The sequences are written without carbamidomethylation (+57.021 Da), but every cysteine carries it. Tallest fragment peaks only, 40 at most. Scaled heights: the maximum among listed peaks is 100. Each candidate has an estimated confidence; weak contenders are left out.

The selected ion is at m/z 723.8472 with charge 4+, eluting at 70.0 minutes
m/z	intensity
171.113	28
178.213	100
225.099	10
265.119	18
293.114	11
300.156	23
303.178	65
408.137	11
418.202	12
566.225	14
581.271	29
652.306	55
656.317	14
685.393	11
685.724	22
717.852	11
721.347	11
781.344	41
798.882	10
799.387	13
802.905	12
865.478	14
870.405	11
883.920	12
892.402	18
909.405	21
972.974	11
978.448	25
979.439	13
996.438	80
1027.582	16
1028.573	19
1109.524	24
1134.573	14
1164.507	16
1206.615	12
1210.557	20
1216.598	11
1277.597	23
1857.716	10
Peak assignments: 171.113 = b2 | 265.119 = internal YT | 293.114 = internal EY | 300.156 = b3 | 303.178 = y2 | 408.137 = internal YED | 418.202 = y3 | 581.271 = y4 | 652.306 = y5 | 781.344 = y6 | 799.387 = y12-H2O++ | 883.920 = b14-NH3++ | 909.405 = y7 | 996.438 = y8 | 1109.524 = y9 | 1210.557 = y10 | 1277.597 = b11
Sequence: LGEYEDVSRVEK[+114.0429]YTISQEAYDQR 99%
Monoisotopic mass: 2891.3573 Da
Error: +0.8 ppm
Intensity explained: 55%
Species: Homo sapiens
Precursor neutral mass: 2891.360 Da
Residues whose order the peaks leave open: L1-G2, Y4-E11, K12-Y13, Q22-R23

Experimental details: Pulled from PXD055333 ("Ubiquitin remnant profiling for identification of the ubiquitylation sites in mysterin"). Taxonomy: Homo sapiens. Conditions of this sample: strain: HEK293T; material: cells; genotype: mysterin RZ finger mutant (H4509A) overexpression; extract: K-ε-GG ubiquitin remnant peptide enrichment. The protein sample was treated with trypsin for digestion. How were the spectra acquired? On Orbitrap Fusion Lumos, using HCD.